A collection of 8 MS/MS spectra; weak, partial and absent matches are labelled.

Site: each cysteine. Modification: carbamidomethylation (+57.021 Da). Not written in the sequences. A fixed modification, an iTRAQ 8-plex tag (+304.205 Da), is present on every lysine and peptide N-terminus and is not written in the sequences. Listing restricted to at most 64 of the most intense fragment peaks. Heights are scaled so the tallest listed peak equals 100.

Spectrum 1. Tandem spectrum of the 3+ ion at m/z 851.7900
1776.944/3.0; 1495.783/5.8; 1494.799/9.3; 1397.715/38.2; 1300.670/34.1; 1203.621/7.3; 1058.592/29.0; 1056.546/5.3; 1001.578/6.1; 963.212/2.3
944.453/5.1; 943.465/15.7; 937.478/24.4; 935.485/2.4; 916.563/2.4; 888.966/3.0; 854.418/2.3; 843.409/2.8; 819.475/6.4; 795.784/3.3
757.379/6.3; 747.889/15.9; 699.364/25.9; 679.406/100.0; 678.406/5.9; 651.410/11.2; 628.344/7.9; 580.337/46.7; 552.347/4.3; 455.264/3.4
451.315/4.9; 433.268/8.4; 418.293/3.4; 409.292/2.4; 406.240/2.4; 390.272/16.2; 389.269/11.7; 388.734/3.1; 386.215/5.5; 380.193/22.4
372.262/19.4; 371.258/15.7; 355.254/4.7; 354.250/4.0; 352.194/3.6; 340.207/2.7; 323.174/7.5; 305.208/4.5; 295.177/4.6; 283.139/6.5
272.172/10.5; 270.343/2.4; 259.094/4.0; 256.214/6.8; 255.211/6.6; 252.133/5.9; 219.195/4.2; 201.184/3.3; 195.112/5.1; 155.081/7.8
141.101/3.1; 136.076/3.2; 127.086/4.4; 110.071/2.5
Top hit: GAFVPPGAGPPPFLWELENPR isolated at M+1
Estimated probability: 99%
Not ruled out: -
Calculated monoisotopic mass: 2551.3530 Da | Precursor neutral mass: 2552.348 Da (M+1 peak)
Explained peaks:
679.406 → b4
580.337 → b3
1397.715 → y11
1300.670 → y10
1058.592 → b9
699.364 → y11^2+
937.478 → y17^2+
380.193 → int(PPGAG)
747.889 → y12^2+
943.465 → y7
651.410 → a4
272.172 → y2
1494.799 → y12
433.268 → b2
628.344 → y5
155.081 → int(PG)
323.174 → int(PPGA)
1203.621 → y9
283.139 → int(PGAG)
757.379 → y6
1001.578 → b8
252.133 → int(PPG)
386.215 → y3
1056.546 → y8
195.112 → int(PP)
127.086 → int(PG-28)
552.347 → a3
455.264 → int(PPFL)
888.966 → y16^2+

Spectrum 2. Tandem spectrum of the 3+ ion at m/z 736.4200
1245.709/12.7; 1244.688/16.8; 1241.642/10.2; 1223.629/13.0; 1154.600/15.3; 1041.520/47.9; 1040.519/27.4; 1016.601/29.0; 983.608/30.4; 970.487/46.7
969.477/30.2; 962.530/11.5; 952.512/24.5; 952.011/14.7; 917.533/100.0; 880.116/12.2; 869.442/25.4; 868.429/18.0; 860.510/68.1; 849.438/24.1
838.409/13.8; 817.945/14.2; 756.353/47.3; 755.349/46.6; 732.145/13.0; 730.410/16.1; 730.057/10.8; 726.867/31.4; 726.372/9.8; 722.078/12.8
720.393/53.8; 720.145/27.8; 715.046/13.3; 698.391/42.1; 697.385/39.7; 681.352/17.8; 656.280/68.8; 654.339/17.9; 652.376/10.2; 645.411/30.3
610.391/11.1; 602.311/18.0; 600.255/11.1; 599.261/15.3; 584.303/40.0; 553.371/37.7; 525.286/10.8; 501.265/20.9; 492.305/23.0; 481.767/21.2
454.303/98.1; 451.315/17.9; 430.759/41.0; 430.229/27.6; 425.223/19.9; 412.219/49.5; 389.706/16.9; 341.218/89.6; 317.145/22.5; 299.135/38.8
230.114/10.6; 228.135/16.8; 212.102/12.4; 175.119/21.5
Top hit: TM(+15.99)QPAISSSPQIPIFIR isolated at M+1
Estimated probability: 55%
Not ruled out: -
Precursor neutral mass: 2206.238 Da (M+1 peak)
Explained peaks:
983.608 → y8
645.411 → y5
849.438 → b5
492.305 → y8^2+
175.119 → y1
681.352 → b3
1244.688 → y11
730.410 → prec-17^3+
1223.629 → b9
962.530 → b6

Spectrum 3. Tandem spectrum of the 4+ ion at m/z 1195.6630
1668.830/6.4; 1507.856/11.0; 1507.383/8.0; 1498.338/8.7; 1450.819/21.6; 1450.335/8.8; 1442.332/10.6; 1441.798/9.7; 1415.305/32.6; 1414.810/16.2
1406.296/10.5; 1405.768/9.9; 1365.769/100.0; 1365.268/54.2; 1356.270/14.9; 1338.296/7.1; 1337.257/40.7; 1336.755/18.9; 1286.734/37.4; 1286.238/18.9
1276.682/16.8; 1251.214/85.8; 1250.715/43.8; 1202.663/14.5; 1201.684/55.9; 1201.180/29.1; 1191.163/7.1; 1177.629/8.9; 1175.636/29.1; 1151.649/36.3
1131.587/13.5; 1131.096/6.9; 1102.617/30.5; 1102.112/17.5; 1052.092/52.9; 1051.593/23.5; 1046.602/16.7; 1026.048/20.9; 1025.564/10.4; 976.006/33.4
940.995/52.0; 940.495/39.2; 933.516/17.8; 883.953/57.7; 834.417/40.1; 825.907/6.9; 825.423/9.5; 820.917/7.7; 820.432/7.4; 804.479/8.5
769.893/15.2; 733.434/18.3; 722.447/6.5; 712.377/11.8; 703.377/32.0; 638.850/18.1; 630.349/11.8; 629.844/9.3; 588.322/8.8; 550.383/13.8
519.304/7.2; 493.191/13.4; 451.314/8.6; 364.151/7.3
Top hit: DVTIAELETFDEVLAVGTAVVVTPVGSITRLDLQEAGDVK isolated at M+1
Estimated probability: 99%
Not ruled out: -
Calculated monoisotopic mass: 4777.6102 Da | Precursor neutral mass: 4778.623 Da (M+1 peak)
Explained peaks:
1365.769 → y24^2+ isotope
1251.214 → y21^2+ isotope
1201.684 → y20^2+ isotope
1365.268 → y24^2+
1052.092 → y17^2+ isotope
1250.715 → y21^2+
1337.257 → y23^2+ isotope
1286.734 → y22^2+ isotope
1151.649 → y19^2+
1415.305 → y25^2+ isotope
1102.617 → y18^2+ isotope
1175.636 → b8
1201.180 → y20^2+
1051.593 → y17^2+
1336.755 → y23^2+
1286.238 → y22^2+
733.434 → b4
933.516 → b6
1102.112 → y18^2+
1276.682 → b9
1046.602 → b7
1414.810 → y25^2+
1356.270 → y24-18^2+
550.383 → y2
493.191 → int(ETFD)
1406.296 → y25-17^2+
1405.768 → b10-18
1441.798 → y26-17^2+
1450.335 → y26^2+
1498.338 → y27-17^2+
451.314 → y1
804.479 → b5
364.151 → int(TFD)
519.304 → b2
1191.163 → prec-17^4+
722.447 → y4

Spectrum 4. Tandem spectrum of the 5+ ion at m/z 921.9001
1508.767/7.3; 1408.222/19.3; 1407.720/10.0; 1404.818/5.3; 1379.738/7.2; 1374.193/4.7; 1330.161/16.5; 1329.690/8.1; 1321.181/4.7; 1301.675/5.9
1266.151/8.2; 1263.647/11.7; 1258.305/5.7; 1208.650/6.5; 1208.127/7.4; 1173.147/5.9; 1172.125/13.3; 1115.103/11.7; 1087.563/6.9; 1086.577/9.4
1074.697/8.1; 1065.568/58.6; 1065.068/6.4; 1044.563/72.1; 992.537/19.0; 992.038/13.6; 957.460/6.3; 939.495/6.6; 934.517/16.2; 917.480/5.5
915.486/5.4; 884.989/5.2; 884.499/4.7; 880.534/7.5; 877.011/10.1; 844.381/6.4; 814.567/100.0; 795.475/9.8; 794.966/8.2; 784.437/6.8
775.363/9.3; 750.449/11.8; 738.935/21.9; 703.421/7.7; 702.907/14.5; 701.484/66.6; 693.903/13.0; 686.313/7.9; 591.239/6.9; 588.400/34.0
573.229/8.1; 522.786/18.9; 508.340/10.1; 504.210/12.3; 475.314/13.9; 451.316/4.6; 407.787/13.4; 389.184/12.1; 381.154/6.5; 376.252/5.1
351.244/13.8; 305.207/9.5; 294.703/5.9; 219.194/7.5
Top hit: AVLILPYQDSLASLGVEDANVFDDYLKPYFEGK isolated at M+3
Estimated probability: 75%
Not ruled out: AVLILPYQDSLASLGVEDAN(+0.98)VFDDYLKPYFEGK isolated at M+2 (25%)
Either deamidation, or the instrument picked a heavier isotope.
Precursor neutral mass: 4604.464 Da (M+3 peak)
Explained peaks under the best match:
814.567 → b5
1044.563 → y6
701.484 → b4
1065.568 → y12^2+
588.400 → b3
738.935 → y7^2+
1408.222 → y19^2+ isotope
992.537 → y11^2+ isotope
522.786 → y6^2+
934.517 → y10^2+
475.314 → b2
992.038 → y11^2+
1172.125 → y14^2+
504.210 → int(PYQD)
389.184 → int(PYQ)
1115.103 → y13^2+
1263.647 → y28^3+
508.340 → y2
877.011 → y9^2+
1407.720 → y19^2+
795.475 → y8^2+
1329.690 → y17^2+
1074.697 → b7
591.239 → int(PYQDS)
784.437 → y4
1404.818 → b10
376.252 → b1
1321.181 → y17-17^2+
451.316 → y1

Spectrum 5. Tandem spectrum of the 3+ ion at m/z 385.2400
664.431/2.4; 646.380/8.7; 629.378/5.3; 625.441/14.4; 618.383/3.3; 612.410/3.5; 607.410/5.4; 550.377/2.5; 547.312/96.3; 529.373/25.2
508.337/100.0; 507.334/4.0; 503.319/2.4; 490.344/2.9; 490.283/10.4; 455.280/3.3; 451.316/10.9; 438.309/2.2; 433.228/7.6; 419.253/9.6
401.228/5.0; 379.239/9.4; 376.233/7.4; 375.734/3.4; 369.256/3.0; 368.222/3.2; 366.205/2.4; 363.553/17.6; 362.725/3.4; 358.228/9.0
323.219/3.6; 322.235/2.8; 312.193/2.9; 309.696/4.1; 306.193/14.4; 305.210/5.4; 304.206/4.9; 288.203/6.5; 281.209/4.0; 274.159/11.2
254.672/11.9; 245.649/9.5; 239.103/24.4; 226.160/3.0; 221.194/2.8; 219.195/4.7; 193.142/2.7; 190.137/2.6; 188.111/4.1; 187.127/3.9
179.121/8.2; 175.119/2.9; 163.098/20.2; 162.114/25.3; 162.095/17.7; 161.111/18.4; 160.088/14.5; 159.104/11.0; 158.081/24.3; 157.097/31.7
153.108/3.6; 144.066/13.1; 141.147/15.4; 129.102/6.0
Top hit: GGAGVGK
Estimated probability: 95%
Not ruled out: -
Calculated monoisotopic mass: 1152.7076 Da | Precursor neutral mass: 1152.698 Da
Explained peaks:
508.337 → y2
547.312 → b4
254.672 → y2^2+
451.316 → y1
419.253 → b2
379.239 → prec-18^3+
646.380 → b5
305.210 → tag ion
607.410 → y3
304.206 → y3^2+
618.383 → a5
226.160 → y1^2+
664.431 → y4

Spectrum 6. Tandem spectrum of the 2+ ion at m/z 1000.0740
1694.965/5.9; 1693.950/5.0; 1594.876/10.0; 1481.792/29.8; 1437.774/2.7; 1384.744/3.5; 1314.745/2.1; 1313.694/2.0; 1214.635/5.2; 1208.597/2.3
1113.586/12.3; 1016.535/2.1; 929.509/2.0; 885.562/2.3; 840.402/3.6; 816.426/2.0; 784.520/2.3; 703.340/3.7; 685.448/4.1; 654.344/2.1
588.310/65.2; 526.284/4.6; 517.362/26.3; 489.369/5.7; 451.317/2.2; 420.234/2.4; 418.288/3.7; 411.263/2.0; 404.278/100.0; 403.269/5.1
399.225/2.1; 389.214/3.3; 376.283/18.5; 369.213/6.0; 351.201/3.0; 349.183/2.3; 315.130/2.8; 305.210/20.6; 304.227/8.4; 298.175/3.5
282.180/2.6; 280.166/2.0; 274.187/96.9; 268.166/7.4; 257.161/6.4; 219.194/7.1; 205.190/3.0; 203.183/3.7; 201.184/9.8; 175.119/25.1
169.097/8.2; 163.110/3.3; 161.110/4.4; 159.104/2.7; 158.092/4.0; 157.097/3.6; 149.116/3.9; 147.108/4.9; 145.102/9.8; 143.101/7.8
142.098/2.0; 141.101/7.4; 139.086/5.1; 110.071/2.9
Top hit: VLPAVTPSLLDGAADVR isolated at M+1
Estimated probability: 99%
Not ruled out: -
Calculated monoisotopic mass: 1997.1464 Da | Precursor neutral mass: 1998.133 Da (M+1 peak)
Explained peaks:
404.278 → b1
274.187 → y2
588.310 → y6
1481.792 → y15
517.362 → b2
175.119 → y1
305.210 → tag ion
376.283 → a1
1113.586 → y11
1594.876 → y16
169.097 → int(PA)
268.166 → int(PAV)
141.101 → int(PA-28)
257.161 → y2-17
369.213 → int(PAVT)
489.369 → a2
1214.635 → y12
526.284 → int(PSLLD)
685.448 → b4
158.092 → y1-17
703.340 → y7
298.175 → int(VTP)
1384.744 → y14
389.214 → y3
315.130 → int(DGAA)
282.180 → int(LPA)
885.562 → b6
784.520 → b5
1016.535 → y10
399.225 → int(TPSL)
816.426 → y8
929.509 → y9
280.166 → int(VTP-18)
1313.694 → y13

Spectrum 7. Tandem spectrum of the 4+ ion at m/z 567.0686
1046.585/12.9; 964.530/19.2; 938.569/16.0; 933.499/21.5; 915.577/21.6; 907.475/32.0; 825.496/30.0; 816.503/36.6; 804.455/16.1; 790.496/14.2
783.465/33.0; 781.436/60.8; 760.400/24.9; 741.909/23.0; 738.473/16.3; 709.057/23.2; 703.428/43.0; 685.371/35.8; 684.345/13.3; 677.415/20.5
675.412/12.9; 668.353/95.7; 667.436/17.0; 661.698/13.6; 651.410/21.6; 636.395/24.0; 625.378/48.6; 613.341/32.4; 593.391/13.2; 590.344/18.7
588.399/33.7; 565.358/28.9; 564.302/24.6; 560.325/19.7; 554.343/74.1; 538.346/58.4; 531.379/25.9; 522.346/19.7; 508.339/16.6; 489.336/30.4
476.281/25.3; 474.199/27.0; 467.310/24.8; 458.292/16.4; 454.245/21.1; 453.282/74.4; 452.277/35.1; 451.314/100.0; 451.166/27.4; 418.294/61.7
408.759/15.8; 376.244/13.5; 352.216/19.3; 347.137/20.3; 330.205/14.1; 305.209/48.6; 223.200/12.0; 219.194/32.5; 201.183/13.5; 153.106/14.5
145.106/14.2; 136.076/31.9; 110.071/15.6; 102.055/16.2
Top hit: LLGFDNYAQLSLSSK isolated at M+1
Estimated probability: 55%
Not ruled out: LLGFDNYAQ(+0.98)LSLSSK (35%)
Either deamidation, or the instrument picked a heavier isotope.
Precursor neutral mass: 2264.245 Da (M+1 peak)
Explained peaks under the best match:
451.314 → y1
418.294 → b1
538.346 → y2
305.209 → tag ion
625.378 → y3
588.399 → b3
136.076 → immonium Y
825.496 → y5
531.379 → b2
560.325 → y8-18^2+
964.530 → b6
738.473 → y4
938.569 → y6

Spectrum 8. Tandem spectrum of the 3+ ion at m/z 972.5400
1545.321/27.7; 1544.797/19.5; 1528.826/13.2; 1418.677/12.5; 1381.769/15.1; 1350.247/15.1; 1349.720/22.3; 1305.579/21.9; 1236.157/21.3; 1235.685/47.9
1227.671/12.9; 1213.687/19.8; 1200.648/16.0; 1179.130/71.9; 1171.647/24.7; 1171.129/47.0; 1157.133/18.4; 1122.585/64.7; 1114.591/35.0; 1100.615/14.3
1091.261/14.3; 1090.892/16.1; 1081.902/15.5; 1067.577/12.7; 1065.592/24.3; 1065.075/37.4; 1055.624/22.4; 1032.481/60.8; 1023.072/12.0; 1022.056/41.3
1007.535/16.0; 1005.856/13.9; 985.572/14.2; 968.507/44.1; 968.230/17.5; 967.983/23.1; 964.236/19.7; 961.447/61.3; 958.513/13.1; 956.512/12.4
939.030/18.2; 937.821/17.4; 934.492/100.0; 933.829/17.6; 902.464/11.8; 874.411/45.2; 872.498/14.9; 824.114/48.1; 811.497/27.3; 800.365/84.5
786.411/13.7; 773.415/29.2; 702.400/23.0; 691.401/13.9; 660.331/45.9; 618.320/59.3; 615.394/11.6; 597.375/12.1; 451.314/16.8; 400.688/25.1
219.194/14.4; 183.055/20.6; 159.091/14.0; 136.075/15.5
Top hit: VFIFPFPTGAFWTNLVLPTTADR isolated at M+1
Estimated probability: 90%
Not ruled out: -
Calculated monoisotopic mass: 2913.5736 Da | Precursor neutral mass: 2914.598 Da (M+1 peak)
Explained peaks:
660.331 → y6
773.415 → y7
811.497 → b4
1055.624 → b6
1200.648 → y11
1381.769 → b10
872.498 → y8
985.572 → y9
159.091 → immonium W
1528.826 → b11

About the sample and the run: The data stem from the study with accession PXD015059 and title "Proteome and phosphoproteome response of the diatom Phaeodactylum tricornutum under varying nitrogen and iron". organism=Phaeodactylum tricornutum. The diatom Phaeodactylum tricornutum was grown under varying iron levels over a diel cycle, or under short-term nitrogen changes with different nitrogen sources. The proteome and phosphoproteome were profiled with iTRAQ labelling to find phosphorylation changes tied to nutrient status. Peptides were generated by digestion with trypsin. Instrument: LTQ Orbitrap Velos.